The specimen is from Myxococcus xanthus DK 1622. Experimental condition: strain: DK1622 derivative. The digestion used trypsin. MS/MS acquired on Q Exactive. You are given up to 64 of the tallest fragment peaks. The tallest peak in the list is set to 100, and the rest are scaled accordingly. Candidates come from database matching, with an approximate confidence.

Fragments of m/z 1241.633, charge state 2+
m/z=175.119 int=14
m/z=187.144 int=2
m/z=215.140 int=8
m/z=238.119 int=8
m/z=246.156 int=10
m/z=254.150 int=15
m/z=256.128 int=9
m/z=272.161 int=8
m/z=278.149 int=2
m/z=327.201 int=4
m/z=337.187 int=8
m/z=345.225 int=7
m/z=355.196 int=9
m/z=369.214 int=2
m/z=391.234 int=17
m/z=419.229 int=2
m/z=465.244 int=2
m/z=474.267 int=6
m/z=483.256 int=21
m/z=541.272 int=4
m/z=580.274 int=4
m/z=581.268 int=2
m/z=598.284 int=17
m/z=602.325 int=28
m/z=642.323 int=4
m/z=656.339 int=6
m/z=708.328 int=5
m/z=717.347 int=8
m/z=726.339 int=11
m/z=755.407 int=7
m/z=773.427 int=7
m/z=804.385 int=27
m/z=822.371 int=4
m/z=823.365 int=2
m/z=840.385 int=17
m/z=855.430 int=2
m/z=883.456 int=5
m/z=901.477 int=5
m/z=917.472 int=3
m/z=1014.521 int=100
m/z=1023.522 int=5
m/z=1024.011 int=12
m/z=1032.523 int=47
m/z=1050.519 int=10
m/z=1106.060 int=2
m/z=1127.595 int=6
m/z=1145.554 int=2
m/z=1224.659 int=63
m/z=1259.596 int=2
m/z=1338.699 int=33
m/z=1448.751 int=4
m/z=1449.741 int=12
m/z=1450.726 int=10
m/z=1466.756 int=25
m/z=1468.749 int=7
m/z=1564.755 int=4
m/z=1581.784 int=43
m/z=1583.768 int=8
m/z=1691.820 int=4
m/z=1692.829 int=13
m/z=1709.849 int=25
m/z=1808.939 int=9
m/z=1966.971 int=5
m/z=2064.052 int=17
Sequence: ITGFPGTVQN(+0.98)QNPLPISDQEVAR
Chance of being right: 0.99
Cleavages seen: 20 of 22; Protein match: Transcription termination/antitermination protein NusG (nusG, Q1D7U8)
Peak labels:
y9	1014.521
y11	1224.659
y19++	1032.523
y14	1581.784
y12	1338.699
y5	602.325
y7	804.385
y13	1466.756
y15	1709.849
PGTVQ internal	483.256
a4	391.234
PGTVQN(+0.98) internal	598.284
y19	2064.052
b3-H2O	254.150
y1	175.119
y15-NH3	1692.829
y19-NH3++	1024.011
y13-NH3	1449.741
y2	246.156
b14-H2O	1450.726
y16	1808.939
PGTV internal	355.196
PGT internal	256.128
y6	717.347
PGT-H2O internal	238.119
b3	272.161
b2	215.140
b8	773.427
y3	345.225
b14	1468.749
b8-H2O	755.407
y4	474.267
y10	1127.595
b7-H2O	656.339
b9	901.477
y19-H2O++	1023.522
b9-H2O	883.456
y18	1966.971
y14-NH3	1564.755
y13-H2O	1448.751
y15-H2O	1691.820
y8	917.472
y20++	1106.060
y15++	855.430
a2	187.144
b4	419.229